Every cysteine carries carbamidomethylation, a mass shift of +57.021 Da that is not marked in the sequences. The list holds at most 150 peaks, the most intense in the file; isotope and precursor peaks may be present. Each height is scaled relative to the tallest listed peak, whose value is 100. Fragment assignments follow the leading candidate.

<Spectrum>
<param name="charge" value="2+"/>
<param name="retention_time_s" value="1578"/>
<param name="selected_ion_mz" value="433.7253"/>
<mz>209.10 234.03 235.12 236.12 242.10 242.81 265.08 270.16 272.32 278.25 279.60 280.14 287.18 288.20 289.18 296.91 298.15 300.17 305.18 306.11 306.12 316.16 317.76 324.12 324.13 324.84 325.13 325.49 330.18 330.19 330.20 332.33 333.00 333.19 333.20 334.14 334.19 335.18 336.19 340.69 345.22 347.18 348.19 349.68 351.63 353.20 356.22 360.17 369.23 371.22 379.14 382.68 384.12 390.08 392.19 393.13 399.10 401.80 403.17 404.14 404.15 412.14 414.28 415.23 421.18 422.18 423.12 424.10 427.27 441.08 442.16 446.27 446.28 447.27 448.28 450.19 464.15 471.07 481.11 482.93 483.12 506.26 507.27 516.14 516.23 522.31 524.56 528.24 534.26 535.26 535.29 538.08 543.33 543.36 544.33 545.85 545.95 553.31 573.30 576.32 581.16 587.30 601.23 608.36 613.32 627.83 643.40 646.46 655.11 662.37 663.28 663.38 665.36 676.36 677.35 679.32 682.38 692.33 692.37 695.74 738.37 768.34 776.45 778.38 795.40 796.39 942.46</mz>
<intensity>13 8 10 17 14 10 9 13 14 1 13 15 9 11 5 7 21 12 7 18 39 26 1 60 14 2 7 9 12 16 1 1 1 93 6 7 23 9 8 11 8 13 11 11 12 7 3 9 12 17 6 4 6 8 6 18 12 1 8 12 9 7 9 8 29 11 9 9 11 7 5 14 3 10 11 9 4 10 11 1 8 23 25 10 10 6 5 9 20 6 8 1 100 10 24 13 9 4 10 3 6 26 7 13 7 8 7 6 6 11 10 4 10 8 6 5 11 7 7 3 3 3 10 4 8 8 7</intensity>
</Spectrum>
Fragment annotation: y2-NH3 (316.16), b3 (324.12), y2 (333.19), y5 2+ (340.69), b4-H2O (403.17), b4 (421.18), b4 isotope (422.18), y3 (446.27), a5 (506.26), b5 (534.26), b5 isotope (535.26)
ID: DAHPLWK
Reliability: moderate, 80%

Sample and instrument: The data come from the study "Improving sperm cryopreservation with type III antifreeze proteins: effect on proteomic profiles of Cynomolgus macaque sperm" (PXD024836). The sample: organism: Macaca fascicularis; material: sperm. Digestion: trypsin. Mass spectrometer used: timsTOF Pro.